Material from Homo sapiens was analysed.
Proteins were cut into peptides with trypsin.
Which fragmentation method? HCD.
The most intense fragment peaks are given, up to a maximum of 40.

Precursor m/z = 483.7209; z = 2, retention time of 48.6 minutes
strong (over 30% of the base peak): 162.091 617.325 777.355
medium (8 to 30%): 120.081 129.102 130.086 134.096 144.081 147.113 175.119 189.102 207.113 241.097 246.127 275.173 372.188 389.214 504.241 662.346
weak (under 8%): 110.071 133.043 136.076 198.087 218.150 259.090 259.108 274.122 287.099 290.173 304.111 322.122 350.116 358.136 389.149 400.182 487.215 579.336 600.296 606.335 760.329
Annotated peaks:
mz,ion
147.11,y1
218.15,y2
275.17,y3
389.21,y4
504.24,y5
617.33,y6
777.36,y7
350.12,b2
129.10,y1-H2O
130.09,y1-NH3
372.19,y4-NH3
487.22,y5-NH3
600.30,y6-NH3
760.33,y7-NH3
162.09,a1
322.12,a2
246.13,int(C[Carbamidomethyl]L-CO)
274.12,int(C[Carbamidomethyl]L)
287.10,int(DNG)
358.14,int(DNGA)
389.15,int(C[Carbamidomethyl]LD)
400.18,int(LDNG)
120.08,Imm-F
133.04,Imm-C(cam)
Peptide call: [Acetyl]-FC[Carbamidomethyl]LDNGAK, 99%
Molecular formula: C41H63N11O14S
Theoretical neutral mass: 965.4277 Da
Mass error: -0.4 ppm
Cleavages seen: 7 of 7
Species: Homo sapiens